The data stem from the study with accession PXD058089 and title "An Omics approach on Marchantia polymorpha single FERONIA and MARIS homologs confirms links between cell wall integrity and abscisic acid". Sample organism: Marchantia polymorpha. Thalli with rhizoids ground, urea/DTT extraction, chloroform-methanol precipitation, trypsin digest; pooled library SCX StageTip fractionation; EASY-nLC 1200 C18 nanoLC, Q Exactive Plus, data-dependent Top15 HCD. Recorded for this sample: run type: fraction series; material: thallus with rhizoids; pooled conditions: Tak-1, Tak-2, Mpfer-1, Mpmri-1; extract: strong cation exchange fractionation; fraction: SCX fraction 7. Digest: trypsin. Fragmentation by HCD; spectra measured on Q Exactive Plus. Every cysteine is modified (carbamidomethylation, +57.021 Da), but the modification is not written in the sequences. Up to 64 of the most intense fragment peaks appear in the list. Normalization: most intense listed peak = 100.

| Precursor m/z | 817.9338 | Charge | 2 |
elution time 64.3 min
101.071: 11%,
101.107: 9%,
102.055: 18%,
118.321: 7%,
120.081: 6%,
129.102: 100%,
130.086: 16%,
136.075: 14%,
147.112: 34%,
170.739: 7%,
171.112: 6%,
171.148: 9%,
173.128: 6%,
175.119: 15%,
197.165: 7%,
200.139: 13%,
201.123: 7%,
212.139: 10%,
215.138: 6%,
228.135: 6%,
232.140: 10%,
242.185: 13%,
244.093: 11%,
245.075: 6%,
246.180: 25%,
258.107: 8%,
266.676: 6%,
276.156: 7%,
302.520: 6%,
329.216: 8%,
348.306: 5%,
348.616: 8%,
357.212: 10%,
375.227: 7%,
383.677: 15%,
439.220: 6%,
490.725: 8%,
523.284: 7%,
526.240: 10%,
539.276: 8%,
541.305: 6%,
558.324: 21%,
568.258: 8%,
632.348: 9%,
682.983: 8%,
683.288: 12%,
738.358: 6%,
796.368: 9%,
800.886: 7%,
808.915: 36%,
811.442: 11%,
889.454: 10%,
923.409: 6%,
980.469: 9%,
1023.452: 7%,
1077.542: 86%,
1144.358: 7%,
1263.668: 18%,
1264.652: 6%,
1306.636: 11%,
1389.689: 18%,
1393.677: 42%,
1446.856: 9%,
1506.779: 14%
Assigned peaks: [(147.112, "y1 +K"), (246.180, "y2 +V"), (375.227, "y3 +E"), (738.358, "y6 +FTD"), (1077.542, "y9 +PEL"), (539.276, "y9^2"), (1306.636, "y11 +TQ"), (1393.677, "y12 +S"), (1506.779, "y13 +L"), (242.185, "b2 +KL"), (329.216, "b3 +S"), (558.324, "b5 +TQ"), (1389.689, "b12"), (129.102, "y1-H2O"), (130.086, "y1-NH3"), (357.212, "y3-H2O"), (541.305, "b5-NH3"), (101.107, "a1"), (808.915, "precursor-H2O^2"), (173.128, "internal LS-CO"), (201.123, "internal LS"), (245.075, "internal DE"), (101.071, "Imm-Q"), (102.055, "Imm-E"), (120.081, "Imm-F")]
Proposed sequence: KLSTQPELFTDEVK
Est. probability: 99%
Next best: nothing close
Modifications: none
Molecular formula: C73H119N17O25
Calculated monoisotopic mass: 1633.8563 Da
Precursor mass error: -2.0 ppm
Intensity explained: 61%
Protein match: Carbohydrate kinase PfkB domain-containing protein (AXG93_392s1070, A0A176WQ64)
Taxon: Marchantia polymorpha
Measured neutral mass: 1633.853 Da
Residues whose order the peaks leave open: T4-Q5, P6-L8, F9-D11